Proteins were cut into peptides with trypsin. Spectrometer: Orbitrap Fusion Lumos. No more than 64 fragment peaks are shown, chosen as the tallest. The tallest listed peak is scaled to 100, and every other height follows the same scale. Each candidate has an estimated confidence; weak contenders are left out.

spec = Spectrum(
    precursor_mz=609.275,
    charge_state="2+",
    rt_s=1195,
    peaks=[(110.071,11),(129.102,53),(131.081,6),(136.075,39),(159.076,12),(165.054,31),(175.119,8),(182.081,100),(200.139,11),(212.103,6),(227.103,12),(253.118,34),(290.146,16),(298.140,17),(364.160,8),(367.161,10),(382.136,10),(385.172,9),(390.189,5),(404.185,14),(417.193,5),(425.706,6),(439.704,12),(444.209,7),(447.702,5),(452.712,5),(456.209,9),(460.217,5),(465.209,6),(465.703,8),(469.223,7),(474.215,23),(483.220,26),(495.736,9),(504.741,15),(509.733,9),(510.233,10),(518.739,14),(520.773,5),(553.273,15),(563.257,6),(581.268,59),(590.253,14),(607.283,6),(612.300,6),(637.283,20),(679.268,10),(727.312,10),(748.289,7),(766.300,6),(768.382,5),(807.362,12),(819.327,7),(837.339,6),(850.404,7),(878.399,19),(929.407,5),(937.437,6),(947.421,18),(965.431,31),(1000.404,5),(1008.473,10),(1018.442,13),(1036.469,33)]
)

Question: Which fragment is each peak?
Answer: 110.071 [Imm-H], 131.081 [int AS-CO], 136.075 [Imm-Y], 159.076 [int AS], 182.081 [y1], 200.139 [b2], 227.103 [int PE], 253.118 [y2], 298.140 [int PEA], 364.160 [int HPE], 382.136 [int EDH], 385.172 [int PEAS], 404.185 [b7^2+], 439.704 [b8^2+], 444.209 [b4], 456.209 [int PEASA], 474.215 [b9-H2O^2+], 483.220 [b9^2+], 509.733 [b10-H2O^2+], 510.233 [int KEDH], 518.739 [b10^2+], 553.273 [a5], 563.257 [b5-H2O], 581.268 [b5], 637.283 [y6], 807.362 [b7], 850.404 [a8], 878.399 [b8], 937.437 [a9], 947.421 [b9-H2O], 965.431 [b9], 1000.404 [y9-H2O], 1008.473 [a10], 1036.469 [b10]

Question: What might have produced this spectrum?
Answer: AKEDHPEASAY
Match probability: 98%
Alternatives: none found

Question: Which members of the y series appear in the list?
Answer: y1, y2 and y6.

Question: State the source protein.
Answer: Uncharacterized protein (CTM59_12680, A0A2M8TI87), residues 123 to 133 (shared; other genes: 3).